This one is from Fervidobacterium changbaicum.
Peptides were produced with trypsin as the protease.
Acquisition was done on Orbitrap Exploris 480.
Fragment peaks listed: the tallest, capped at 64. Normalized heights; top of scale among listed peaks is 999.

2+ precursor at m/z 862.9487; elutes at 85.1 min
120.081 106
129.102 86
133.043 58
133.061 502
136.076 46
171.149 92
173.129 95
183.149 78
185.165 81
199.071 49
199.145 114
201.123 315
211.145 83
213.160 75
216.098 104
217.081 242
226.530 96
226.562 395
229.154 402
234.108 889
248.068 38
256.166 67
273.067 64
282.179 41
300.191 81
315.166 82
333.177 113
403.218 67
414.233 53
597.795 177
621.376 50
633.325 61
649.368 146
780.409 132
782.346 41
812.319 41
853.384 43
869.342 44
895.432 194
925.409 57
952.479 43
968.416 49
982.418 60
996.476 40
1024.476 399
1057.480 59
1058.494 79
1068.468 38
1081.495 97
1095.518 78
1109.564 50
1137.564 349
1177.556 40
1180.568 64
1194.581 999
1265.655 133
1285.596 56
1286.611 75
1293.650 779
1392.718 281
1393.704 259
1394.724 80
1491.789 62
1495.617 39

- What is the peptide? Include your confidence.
  VLLDAHMDEIGVVVTN - near certain, 99%

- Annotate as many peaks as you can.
  133.06: y1 | 234.11: y2 | 333.18: y3 | 213.16: b2 | 649.37: b6 | 780.41: b7 | 895.43: b8 | 1024.48: b9 | 1137.56: b10 | 1194.58: b11 | 597.80: b11²⁺ | 1293.65: b12 | 1392.72: b13 | 1491.79: b14 | 216.10: y2-H2O | 217.08: y2-NH3 | 315.17: y3-H2O | 414.23: y4-H2O | 185.17: a2 | 621.38: a6 | 996.48: a9 | 1109.56: a10 | 1265.66: a12 | 171.15: internal-VV-CO | 173.13: internal-VT-CO | 199.15: internal-VV | 201.12: internal-VT | 256.17: internal-GVV | 282.18: internal-VVT-H2O | 300.19: internal-VVT

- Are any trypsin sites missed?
  Missed cleavages: none.

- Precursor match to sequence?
  The theoretical m/z is 862.9480, which gives an error of +0.8 ppm.

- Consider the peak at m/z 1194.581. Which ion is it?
  Peak at m/z 1194.581, assigned b11: the first 11 residues (VLLDAHMDEIG), charge 1+.

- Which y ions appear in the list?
  y1, y2 and y3.